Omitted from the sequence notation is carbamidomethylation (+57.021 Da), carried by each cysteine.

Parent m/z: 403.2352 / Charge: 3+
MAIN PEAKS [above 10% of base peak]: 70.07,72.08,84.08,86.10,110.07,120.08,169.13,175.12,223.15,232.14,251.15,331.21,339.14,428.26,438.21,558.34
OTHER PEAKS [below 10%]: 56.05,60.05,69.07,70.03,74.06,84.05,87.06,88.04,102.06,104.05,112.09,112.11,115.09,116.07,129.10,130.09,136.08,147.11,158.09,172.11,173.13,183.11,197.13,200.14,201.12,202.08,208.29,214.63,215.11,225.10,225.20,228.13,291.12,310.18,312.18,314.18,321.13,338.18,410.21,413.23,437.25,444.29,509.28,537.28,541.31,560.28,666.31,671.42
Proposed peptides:
1. HSNVVINLVGR: 99%
Formula: C52H90N18O15 | Monoisotopic mass: 1206.6833 Da | Precursor mass error: +0.4 ppm | Backbone bonds with an ion: 9 of 10 | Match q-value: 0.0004 | Protein: NADH dehydrogenase [ubiquinone] 1 alpha subcomplex subunit 9, mitochondrial (NDUFA9, A0ABI7ZGA4) | Protein positions: 128-138 | Order not shown by the fragments: H1-S2
Peak labels: 86.10 -> immonium L/I, 72.08 -> immonium V, 110.07 -> immonium H, 175.12 -> y1, 438.21 -> b4, 331.21 -> y3, 232.14 -> y2, 339.14 -> b3, 558.34 -> y5, 87.06 -> immonium N, 228.13 -> internal IN, 158.09 -> y1-17, 225.10 -> b2, 215.11 -> y2-17, 537.28 -> b5, 444.29 -> y4, 112.09 -> immonium R-17, 671.42 -> y6, 200.14 -> internal IN-28, 314.18 -> y3-17, 60.05 -> immonium S, 541.31 -> y5-17, 202.08 -> internal SN, 321.13 -> b3-18, 509.28 -> a5

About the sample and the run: Species sampled: Felis catus. The enzyme used for digestion was trypsin. Data were collected with HCD fragmentation on Q Exactive HF.